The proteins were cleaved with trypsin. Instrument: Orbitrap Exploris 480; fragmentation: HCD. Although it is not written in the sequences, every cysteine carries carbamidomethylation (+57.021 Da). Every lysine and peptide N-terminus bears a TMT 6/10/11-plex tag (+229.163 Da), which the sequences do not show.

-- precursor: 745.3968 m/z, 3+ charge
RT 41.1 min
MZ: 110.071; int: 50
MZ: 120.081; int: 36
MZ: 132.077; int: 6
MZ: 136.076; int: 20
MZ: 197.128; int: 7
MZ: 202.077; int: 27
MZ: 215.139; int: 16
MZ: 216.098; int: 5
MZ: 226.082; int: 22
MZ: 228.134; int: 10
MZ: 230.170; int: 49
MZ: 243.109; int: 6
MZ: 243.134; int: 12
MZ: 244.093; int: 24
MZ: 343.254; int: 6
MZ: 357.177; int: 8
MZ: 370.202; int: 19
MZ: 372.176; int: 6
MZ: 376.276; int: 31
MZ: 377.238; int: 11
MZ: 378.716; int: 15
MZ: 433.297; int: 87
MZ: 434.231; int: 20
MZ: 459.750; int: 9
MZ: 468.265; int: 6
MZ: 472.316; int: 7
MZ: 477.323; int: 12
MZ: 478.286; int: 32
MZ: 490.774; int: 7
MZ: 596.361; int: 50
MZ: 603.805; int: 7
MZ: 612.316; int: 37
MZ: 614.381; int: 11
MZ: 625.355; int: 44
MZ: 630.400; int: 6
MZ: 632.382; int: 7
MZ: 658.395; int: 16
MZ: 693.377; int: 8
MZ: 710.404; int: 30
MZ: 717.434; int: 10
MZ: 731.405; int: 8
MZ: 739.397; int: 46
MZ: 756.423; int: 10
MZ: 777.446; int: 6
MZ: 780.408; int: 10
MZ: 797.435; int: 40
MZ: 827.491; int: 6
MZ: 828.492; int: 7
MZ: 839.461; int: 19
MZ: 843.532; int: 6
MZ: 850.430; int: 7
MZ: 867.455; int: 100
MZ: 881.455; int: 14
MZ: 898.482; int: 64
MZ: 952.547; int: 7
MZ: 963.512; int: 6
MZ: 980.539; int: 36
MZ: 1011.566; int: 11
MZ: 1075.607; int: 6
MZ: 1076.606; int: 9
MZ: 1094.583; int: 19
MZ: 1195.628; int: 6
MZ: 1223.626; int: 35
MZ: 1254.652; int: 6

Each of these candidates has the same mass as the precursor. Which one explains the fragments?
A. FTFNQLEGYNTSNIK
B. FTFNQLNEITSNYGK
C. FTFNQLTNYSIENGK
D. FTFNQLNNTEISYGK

B, i.e. FTFNQLNEITSNYGK. Totals of matched b and y ions: 8 for A, 16 for B, 10 for C and 11 for D.

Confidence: 99%
Assignments: y1 (376.276), y2 (433.297), y3 (596.361), y4 (710.404), y5 (797.435), y6 (898.482), y7 (1011.566), y9 (1254.652), b1 (377.238), b2 (478.286), b3 (625.355), b4 (739.397), b5 (867.455), b6 (980.539), b7 (1094.583), b8 (1223.626), y4-NH3 (693.377), y5-NH3 (780.408), y6-NH3 (881.455), b5-NH3 (850.430), b6-NH3 (963.512), a5 (839.461), a6 (952.547), a8 (1195.628), internal-IT-H2O (197.128), internal-IT (215.139), internal-NE-CO (216.098), internal-NE-H2O (226.082), internal-LN (228.134), internal-NQ (243.109), internal-EI (243.134), internal-NE (244.093), internal-LNE (357.177), imm(F) (120.081), imm(Y) (136.076), intact tag (230.170)